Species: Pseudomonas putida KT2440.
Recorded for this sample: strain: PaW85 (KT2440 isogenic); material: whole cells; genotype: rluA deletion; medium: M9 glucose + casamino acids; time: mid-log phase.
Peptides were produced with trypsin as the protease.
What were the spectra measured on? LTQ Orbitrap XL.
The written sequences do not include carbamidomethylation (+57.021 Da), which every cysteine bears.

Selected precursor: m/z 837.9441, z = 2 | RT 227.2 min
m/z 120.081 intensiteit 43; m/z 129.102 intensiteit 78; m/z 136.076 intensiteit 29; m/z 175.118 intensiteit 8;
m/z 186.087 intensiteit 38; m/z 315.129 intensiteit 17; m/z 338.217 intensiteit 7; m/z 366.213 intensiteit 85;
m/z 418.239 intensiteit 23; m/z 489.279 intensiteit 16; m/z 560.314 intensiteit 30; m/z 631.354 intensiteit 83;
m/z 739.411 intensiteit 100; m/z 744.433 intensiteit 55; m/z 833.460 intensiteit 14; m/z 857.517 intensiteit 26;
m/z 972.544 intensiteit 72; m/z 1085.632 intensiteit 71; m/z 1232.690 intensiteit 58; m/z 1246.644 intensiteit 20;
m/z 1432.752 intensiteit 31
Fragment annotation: 175.118 -> y1+ | 418.239 -> y4+ | 489.279 -> y5+ | 560.314 -> y6+ | 631.354 -> y7+ | 744.433 -> y8+ | 857.517 -> y9+ | 972.544 -> y10+ | 1085.632 -> y11+ | 1232.690 -> y12+ | 186.087 -> b2+ | 315.129 -> b3+ | 120.081 -> immonium F
Shortlist:
1. GQEQFLDLLAAAGVSR | 99%
Modified residues: none
Elemental formula: C73H119N21O24
Monoisotopic mass: 1673.8737 Da
Precursor error: -0.0 ppm
Matched intensity: 60%
Bond coverage: 12 of 15
Protein: Epimerase (kguE, Q88HH8)
Location: 22-37
Organism: Pseudomonas putida
Measured neutral mass: 1673.874 Da